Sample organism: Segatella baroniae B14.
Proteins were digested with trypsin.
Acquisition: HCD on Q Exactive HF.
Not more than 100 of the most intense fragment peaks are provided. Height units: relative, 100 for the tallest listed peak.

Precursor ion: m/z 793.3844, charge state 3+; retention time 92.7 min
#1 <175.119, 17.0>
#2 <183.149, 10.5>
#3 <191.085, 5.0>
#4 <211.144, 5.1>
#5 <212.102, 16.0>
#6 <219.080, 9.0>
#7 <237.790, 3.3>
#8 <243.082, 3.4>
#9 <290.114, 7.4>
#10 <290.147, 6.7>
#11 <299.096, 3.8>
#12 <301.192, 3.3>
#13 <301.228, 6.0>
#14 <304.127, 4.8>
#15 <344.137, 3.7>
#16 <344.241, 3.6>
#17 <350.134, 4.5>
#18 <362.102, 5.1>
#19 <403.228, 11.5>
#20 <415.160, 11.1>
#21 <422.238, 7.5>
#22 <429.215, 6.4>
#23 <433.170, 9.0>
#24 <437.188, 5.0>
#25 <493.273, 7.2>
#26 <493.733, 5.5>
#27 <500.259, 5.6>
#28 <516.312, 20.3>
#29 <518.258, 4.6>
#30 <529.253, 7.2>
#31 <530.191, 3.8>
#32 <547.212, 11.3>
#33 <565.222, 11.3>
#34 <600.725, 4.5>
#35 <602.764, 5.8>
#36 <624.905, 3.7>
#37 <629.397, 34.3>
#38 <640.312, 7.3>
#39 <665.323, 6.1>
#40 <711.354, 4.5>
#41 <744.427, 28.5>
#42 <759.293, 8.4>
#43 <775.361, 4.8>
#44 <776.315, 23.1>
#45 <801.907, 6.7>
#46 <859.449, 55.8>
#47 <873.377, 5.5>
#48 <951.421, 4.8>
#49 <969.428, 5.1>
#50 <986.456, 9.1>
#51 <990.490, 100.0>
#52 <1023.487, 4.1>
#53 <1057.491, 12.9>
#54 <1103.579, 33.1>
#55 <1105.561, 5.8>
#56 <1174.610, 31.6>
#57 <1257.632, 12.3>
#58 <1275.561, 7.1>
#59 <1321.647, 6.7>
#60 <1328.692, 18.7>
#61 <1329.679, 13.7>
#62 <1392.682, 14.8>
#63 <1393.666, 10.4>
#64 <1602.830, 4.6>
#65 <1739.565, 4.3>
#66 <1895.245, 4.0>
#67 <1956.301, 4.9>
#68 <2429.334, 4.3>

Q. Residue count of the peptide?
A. Peptide length = 21 residues.

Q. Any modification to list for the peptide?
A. Yes, record oxidation on M11.

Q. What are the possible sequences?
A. EGYTNPNPIAM(ox)ALMDDILLDR
Match confidence: 98%
Competing matches: none in contention

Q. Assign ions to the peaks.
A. 175.12 -> y1; 290.15 -> y2; 403.23 -> y3; 516.31 -> y4; 629.40 -> y5; 744.43 -> y6; 859.45 -> y7; 990.49 -> y8; 1103.58 -> y9; 1174.61 -> y10; 1321.65 -> y11; 1392.68 -> y12; 1602.83 -> y14; 801.91 -> y14^2+; 350.13 -> b3; 565.22 -> b5; 776.32 -> b7; 873.38 -> b8; 986.46 -> b9; 1057.49 -> b10; 1275.56 -> b12; 1328.69 -> y12-64; 433.17 -> b4-18; 547.21 -> b5-18; 759.29 -> b7-17; 969.43 -> b9-17; 183.15 -> PI-28 internal; 191.09 -> AM(ox)-28 internal; 211.14 -> PI internal; 212.10 -> NP internal; 219.08 -> AM(ox) internal; 290.11 -> AM(ox)A internal; 362.10 -> MDD internal; 422.24 -> PNPI internal; 429.22 -> PIAM(ox) internal; 493.27 -> PNPIA internal; 640.31 -> PNPIAM(ox) internal